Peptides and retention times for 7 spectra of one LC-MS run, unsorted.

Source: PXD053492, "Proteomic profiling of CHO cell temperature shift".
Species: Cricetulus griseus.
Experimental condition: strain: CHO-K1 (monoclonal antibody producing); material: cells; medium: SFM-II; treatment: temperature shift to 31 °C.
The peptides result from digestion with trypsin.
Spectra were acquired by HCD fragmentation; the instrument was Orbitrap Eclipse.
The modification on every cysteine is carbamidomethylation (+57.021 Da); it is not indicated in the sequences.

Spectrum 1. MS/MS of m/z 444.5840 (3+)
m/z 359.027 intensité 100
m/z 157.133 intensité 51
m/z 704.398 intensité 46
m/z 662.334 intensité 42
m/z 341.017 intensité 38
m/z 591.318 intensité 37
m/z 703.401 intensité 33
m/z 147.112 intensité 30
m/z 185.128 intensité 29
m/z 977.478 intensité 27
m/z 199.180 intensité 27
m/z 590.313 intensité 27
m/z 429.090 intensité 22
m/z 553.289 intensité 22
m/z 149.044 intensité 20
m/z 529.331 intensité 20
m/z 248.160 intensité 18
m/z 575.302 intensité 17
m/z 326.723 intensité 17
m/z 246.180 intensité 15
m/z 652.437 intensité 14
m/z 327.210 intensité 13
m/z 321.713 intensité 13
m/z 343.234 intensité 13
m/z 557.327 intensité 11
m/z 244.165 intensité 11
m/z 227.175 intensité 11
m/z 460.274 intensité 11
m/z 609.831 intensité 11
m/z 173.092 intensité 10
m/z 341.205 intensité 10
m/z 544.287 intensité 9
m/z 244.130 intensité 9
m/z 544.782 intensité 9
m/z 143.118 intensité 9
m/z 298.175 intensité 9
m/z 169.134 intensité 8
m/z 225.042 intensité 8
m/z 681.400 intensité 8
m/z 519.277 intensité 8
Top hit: ILKDSLSDDVVK [0.99]
Fragment annotation: 662.334 y6, 147.112 y1, 977.478 y9, 199.180 a2, 553.289 y10^2, 529.331 a5, 575.302 y5, 246.180 y2, 557.327 b5, 227.175 b2, 460.274 y4, 609.831 y11^2, 544.287 y10-18^2, 169.134 b3-18^2
tR = 52.8 min

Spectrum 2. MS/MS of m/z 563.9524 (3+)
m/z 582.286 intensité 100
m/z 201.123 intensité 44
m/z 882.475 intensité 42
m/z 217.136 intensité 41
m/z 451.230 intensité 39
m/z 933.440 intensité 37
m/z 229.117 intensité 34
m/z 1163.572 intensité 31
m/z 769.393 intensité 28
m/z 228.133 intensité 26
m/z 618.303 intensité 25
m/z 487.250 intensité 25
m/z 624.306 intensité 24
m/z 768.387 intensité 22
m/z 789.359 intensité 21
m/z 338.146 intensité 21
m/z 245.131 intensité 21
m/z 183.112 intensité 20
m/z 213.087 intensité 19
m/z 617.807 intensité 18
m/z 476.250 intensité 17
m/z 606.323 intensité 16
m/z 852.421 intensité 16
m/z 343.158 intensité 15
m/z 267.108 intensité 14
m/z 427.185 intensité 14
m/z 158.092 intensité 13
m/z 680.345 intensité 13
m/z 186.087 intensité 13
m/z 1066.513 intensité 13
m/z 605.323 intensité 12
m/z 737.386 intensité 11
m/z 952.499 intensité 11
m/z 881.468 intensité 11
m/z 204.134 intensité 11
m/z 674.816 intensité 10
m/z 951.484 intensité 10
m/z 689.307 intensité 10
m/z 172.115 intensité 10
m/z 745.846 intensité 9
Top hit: LDINAPDVDIHGPEGK [0.99]
Fragment annotation: 582.286 y11^2, 201.123 a2, 229.117 b2, 1163.572 y11, 228.133 internal-IN, 618.303 y12^2+i, 487.250 y5, 624.306 y6, 213.087 internal-PD, 617.807 y12^2, 476.250 y9^2, 606.323 b6-18, 852.421 y8, 343.158 internal-DIN, 158.092 internal-NA-28, 186.087 internal-NA, 1066.513 y10, 737.386 y7, 204.134 y2, 674.816 y13^2, 951.484 y9
tR = 73.3 min

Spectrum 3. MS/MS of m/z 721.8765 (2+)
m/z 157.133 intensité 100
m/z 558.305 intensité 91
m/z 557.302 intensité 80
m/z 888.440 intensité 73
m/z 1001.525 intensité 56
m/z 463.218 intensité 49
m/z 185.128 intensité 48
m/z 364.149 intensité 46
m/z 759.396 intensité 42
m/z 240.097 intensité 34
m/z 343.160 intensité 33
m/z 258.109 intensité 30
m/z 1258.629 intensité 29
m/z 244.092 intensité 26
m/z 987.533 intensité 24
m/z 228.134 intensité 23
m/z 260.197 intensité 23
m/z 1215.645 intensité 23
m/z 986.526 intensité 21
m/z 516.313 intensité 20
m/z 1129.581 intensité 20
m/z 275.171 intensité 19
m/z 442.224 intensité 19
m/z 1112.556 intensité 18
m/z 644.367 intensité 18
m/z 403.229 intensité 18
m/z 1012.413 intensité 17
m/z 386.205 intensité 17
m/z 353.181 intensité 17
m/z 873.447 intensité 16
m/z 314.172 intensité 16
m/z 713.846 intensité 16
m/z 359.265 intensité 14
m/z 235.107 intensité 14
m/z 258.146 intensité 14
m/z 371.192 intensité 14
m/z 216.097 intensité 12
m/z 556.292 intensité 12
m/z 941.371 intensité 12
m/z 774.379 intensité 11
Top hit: AIEQLEDQLQQK [0.99]
Fragment annotation: 157.133 a2, 888.440 y7, 1001.525 y8, 185.128 b2, 759.396 y6, 240.097 internal-EQ-18, 258.109 internal-EQ, 1258.629 y10, 244.092 internal-DQ, 516.313 y4, 1129.581 y9, 275.171 y2, 442.224 b4, 1112.556 y9-17, 644.367 y5, 403.229 y3, 386.205 y3-17, 314.172 b3, 258.146 y2-17, 371.192 y6-18^2, 216.097 internal-DQ-28, 556.292 y9-18^2
tR = 67.2 min

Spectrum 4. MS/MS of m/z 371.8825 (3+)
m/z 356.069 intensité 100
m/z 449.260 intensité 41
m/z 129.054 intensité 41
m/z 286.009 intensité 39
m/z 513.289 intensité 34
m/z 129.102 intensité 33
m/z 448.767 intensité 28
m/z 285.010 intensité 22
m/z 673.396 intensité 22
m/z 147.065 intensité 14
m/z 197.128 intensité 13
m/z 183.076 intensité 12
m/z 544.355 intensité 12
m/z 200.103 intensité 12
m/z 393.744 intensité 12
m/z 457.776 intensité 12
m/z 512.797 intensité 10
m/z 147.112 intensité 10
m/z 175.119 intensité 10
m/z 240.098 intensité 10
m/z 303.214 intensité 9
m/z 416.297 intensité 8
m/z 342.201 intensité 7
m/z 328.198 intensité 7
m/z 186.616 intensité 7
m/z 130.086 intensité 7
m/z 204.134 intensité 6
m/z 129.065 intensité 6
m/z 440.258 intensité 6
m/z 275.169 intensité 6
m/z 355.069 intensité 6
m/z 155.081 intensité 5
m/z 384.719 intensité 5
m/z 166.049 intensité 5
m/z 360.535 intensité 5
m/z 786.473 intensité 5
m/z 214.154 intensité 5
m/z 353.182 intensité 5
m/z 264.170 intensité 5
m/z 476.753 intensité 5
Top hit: AQQLEQIRK [0.99]
Fragment annotation: 449.260 y7-17^2, 513.289 y8-17^2, 129.102 y1-18, 448.767 y7-18^2, 673.396 y5, 183.076 b2-17, 544.355 y4, 200.103 b2, 393.744 y6^2, 457.776 y7^2, 512.797 y8-18^2, 147.112 y1, 303.214 y2, 416.297 y3, 328.198 y5-18^2, 130.086 y1-17, 786.473 y6, 264.170 y4-17^2
tR = 23.5 min

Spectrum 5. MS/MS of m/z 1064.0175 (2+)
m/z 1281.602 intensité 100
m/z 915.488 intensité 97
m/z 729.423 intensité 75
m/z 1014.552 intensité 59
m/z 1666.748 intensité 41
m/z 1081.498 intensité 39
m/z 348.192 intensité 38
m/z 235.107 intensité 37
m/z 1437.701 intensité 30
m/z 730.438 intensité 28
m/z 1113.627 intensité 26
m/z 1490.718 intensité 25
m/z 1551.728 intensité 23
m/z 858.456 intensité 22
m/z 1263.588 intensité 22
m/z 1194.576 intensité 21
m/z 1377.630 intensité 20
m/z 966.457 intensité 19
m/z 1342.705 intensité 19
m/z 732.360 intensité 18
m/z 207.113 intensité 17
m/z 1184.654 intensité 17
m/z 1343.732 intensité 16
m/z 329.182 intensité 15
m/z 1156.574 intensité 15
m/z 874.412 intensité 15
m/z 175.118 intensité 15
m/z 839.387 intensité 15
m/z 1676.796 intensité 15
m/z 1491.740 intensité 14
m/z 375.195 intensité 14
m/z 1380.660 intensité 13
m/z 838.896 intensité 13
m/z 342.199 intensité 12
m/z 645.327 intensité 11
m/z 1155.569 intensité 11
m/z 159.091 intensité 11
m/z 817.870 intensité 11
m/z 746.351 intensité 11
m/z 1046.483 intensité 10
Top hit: SFLIDNGVSLDSFSQAAAER [0.99]
Fragment annotation: 1281.602 y12, 1666.748 y16, 1081.498 y10, 348.192 b3, 235.107 b2, 1437.701 y14, 1551.728 y15, 1263.588 y12-18, 1194.576 y11, 966.457 y9, 732.360 y7, 207.113 a2, 175.118 y1, 375.195 y3, 1380.660 y13, 342.199 internal-LID, 645.327 y6
tR = 111.7 min

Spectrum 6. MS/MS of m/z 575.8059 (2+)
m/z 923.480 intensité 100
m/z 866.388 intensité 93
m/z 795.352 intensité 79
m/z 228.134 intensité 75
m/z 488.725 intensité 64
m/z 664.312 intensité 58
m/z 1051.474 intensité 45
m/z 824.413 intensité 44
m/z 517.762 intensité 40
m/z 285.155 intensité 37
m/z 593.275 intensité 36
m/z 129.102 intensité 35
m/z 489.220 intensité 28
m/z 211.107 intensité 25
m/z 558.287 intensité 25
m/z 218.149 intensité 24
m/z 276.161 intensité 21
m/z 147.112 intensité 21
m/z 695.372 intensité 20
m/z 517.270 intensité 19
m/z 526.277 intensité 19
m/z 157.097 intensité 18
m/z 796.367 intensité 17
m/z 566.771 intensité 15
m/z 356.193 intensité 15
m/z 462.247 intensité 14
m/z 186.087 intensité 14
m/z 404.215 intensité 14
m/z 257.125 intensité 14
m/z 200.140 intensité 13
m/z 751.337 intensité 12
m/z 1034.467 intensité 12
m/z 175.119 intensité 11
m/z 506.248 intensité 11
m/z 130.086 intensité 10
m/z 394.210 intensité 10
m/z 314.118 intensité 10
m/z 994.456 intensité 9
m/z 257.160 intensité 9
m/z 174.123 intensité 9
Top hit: VQVEYKGEAK [0.99]
Fragment annotation: 923.480 y8, 228.134 b2, 824.413 y7, 517.762 y9-17^2, 129.102 y1-18, 211.107 b2-17, 218.149 y2, 147.112 y1, 695.372 y6, 517.270 y9-18^2, 526.277 y9^2, 462.247 y8^2, 404.215 y4, 200.140 a2, 130.086 y1-17
Probable second peptide in the scan: VGQAMASTEEK (2+), giving 157.097 b2, 285.155 b3, 356.193 b4, 506.248 y4, 593.275 y5, 664.312 y6, 795.352 y7, 866.388 y8, 1051.474 y10
tR = 24.1 min

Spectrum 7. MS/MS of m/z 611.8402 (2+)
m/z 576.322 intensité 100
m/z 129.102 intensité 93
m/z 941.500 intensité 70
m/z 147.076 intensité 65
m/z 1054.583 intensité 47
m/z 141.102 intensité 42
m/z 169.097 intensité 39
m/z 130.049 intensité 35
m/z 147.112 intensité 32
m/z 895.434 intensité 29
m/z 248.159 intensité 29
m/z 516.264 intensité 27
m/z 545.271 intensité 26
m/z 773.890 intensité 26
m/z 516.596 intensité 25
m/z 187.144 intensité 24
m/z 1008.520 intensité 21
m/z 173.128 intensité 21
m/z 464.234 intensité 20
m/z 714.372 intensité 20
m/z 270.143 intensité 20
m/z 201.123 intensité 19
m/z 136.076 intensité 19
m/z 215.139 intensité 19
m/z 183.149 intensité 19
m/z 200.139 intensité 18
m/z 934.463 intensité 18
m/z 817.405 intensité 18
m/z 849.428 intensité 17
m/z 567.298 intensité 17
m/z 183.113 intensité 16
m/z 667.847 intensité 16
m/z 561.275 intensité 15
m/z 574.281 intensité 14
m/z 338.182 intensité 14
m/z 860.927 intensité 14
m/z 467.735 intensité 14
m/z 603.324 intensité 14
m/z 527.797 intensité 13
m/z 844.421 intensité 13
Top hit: APLGGIHISETK [0.99]
Fragment annotation: 576.322 y11^2, 129.102 y1-18, 941.500 y9, 1054.583 y10, 141.102 a2, 169.097 b2, 147.112 y1, 248.159 y2, 464.234 y4, 714.372 y6, 338.182 internal-HIS, 603.324 parent-17^2, 527.797 y10^2
tR = 48.1 min